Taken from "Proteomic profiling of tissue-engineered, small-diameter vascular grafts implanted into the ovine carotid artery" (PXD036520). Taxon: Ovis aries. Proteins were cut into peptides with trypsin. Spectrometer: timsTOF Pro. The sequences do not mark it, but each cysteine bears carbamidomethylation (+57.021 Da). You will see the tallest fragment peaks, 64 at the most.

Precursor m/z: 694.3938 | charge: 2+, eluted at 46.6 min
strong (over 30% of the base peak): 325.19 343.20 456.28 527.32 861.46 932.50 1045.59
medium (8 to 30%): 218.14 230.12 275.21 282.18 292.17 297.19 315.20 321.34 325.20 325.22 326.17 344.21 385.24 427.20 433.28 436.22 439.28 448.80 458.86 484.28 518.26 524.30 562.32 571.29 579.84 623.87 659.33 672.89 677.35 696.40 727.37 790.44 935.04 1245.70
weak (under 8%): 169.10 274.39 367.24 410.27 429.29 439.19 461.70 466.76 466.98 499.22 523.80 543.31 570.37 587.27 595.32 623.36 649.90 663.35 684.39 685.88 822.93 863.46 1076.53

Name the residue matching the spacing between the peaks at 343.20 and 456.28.
The step is 113.08; leucine or isoleucine (L/I) has residue mass 113.08 and matches it.

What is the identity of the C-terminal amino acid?
The residue is lysine (K).

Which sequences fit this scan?
  (+43.01)-VSILAAIDEASKK | 90%

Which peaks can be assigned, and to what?
230.12 [b2], 275.21 [y2], 315.20 [a3], 325.19 [b3-H2O], 343.20 [b3], 385.24 [internal SILA], 433.28 [y4], 456.28 [b4], 466.76 [y9²⁺], 527.32 [b5], 562.32 [y5], 579.84 [y11²⁺], 623.36 [y12²⁺], 659.33 [y6-H2O], 677.35 [y6], 685.88 [parent-NH3²⁺], 790.44 [y7], 861.46 [y8], 932.50 [y9], 1045.59 [y10], 1245.70 [y12]